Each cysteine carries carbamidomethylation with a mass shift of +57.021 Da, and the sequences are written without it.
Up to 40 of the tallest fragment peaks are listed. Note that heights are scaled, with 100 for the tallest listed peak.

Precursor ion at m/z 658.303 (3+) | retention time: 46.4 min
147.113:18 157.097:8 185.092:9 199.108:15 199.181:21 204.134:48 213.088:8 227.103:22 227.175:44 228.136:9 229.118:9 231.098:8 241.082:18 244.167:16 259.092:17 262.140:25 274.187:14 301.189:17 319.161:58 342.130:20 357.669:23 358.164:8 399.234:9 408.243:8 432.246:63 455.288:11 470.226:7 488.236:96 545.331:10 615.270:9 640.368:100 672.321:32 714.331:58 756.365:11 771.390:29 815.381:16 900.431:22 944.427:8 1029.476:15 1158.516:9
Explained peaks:
147.113  y1 +K
262.140  y2 +D
488.236  y4 +PE
714.331  y6 +PE
357.669  y6++
815.381  y7 +T
944.427  y8 +E
672.321  b6
771.390  b7 +V
900.431  b8 +E
1029.476  b9 +E
1158.516  b10 +E
470.226  y4-H2O
342.130  int(PED)
358.164  int(EVE)
Likeliest peptide: KVEDAEVEEETPEPEDK 99%
Modifications: none
Formula: C82H129N19O37
Calculated mass: 1971.8797 Da
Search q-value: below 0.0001
From protein: Equilibrative nucleoside transporter 3 (ent-2, Q93871)
Organism: Caenorhabditis elegans

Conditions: Species in the dataset: Caenorhabditis elegans and Homo sapiens. Digestion enzyme: trypsin. MS/MS on Q Exactive HF, fragmentation by HCD.